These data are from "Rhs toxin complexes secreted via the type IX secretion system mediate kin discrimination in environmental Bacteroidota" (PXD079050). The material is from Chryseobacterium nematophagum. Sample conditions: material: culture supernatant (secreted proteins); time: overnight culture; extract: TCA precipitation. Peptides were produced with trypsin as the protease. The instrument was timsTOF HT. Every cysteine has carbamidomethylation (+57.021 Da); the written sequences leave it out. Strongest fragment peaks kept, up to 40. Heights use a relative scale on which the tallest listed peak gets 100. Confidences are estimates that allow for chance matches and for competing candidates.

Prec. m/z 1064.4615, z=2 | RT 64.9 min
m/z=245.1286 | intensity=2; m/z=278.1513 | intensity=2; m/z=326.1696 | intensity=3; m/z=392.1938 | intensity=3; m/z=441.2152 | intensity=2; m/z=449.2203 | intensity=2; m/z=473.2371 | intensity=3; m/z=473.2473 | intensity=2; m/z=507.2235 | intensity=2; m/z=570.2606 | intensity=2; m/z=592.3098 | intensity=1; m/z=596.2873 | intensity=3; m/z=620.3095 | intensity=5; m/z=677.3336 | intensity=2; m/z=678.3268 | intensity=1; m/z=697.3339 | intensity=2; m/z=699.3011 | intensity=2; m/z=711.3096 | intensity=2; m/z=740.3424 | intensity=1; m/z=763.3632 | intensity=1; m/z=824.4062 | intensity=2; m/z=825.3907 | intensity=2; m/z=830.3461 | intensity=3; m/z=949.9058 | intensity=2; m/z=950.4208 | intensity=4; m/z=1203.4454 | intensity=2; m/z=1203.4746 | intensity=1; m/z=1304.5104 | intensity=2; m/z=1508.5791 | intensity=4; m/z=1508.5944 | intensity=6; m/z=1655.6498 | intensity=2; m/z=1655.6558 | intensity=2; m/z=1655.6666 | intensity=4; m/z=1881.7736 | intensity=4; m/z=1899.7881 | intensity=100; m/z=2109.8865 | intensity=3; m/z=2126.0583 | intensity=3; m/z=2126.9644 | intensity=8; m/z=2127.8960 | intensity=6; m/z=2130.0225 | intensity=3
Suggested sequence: DIPFFGFTDEQ[Deamidated]MEEYMK (prob. 95%)
Formula: C97H134N18O32S2
Theoretical neutral mass: 2126.8853 Da
Mass error: +10.9 ppm
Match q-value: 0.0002
Taxon: Chryseobacterium nematophagum
Residues the ladder does not order: D1-I2, D9-Q11, M16-K17
Annotated peaks:
m/z=245.1286 | intensity=2 | assignment=int(PF); m/z=278.1513 | intensity=2 | assignment=y2; m/z=326.1696 | intensity=3 | assignment=b3; m/z=392.1938 | intensity=3 | assignment=?; m/z=441.2152 | intensity=2 | assignment=y3; m/z=449.2203 | intensity=2 | assignment=int(PFFG); m/z=473.2371 | intensity=3 | assignment=b4; m/z=473.2473 | intensity=2 | assignment=?; m/z=507.2235 | intensity=2 | assignment=?; m/z=570.2606 | intensity=2 | assignment=y4; m/z=592.3098 | intensity=1 | assignment=a5; m/z=596.2873 | intensity=3 | assignment=int(PFFGF); m/z=620.3095 | intensity=5 | assignment=b5; m/z=677.3336 | intensity=2 | assignment=b6; m/z=678.3268 | intensity=1 | assignment=?; m/z=697.3339 | intensity=2 | assignment=int(PFFGFT); m/z=699.3011 | intensity=2 | assignment=y5; m/z=711.3096 | intensity=2 | assignment=?; m/z=740.3424 | intensity=1 | assignment=?; m/z=763.3632 | intensity=1 | assignment=?; m/z=824.4062 | intensity=2 | assignment=b7; m/z=825.3907 | intensity=2 | assignment=?; m/z=830.3461 | intensity=3 | assignment=y6; m/z=949.9058 | intensity=2 | assignment=?; m/z=950.4208 | intensity=4 | assignment=?; m/z=1203.4454 | intensity=2 | assignment=y9; m/z=1203.4746 | intensity=1 | assignment=?; m/z=1304.5104 | intensity=2 | assignment=y10; m/z=1508.5791 | intensity=4 | assignment=?; m/z=1508.5944 | intensity=6 | assignment=y12; m/z=1655.6498 | intensity=2 | assignment=?; m/z=1655.6558 | intensity=2 | assignment=y13; m/z=1655.6666 | intensity=4 | assignment=?; m/z=1881.7736 | intensity=4 | assignment=y15-18; m/z=1899.7881 | intensity=100 | assignment=y15; m/z=2109.8865 | intensity=3 | assignment=?; m/z=2126.0583 | intensity=3 | assignment=?; m/z=2126.9644 | intensity=8 | assignment=?; m/z=2127.8960 | intensity=6 | assignment=prec; m/z=2130.0225 | intensity=3 | assignment=?